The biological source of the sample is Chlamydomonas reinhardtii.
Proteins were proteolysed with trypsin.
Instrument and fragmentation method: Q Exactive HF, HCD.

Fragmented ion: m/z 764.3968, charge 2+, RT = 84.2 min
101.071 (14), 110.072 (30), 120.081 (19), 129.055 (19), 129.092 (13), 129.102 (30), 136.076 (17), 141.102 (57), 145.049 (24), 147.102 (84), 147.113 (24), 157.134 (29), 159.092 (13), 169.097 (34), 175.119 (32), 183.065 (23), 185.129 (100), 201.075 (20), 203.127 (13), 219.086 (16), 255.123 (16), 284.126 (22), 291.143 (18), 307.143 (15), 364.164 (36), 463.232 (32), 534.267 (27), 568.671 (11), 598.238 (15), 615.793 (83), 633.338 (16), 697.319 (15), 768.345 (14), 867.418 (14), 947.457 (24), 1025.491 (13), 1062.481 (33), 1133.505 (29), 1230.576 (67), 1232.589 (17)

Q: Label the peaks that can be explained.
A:
  147.113 y1+
  307.143 y2+
  364.164 y3+
  463.232 y4+
  534.267 y5+
  633.338 y6+
  947.457 y9+
  1062.481 y10+
  1230.576 y12+
  615.793 y12++
  185.129 b2+
  129.102 y1-H2O+
  157.134 a2+
  141.102 int(PA-CO)
  169.097 int(PA)
  284.126 int(PAD)
  101.071 imm. Q

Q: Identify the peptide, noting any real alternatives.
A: LAIPADGEQVAVGC[Carbamidomethyl]K (firm, 99%)

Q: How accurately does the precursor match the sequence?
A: m/z calculated: 764.3954. Resulting error: +1.8 ppm.

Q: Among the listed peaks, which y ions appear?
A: y1, y2, y3, y4, y5, y6, y9, y10 and y12.

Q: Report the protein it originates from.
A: NACHT domain-containing protein (CHLRE_17g723450v5, A0A2K3CQG1), residues 1384 to 1398.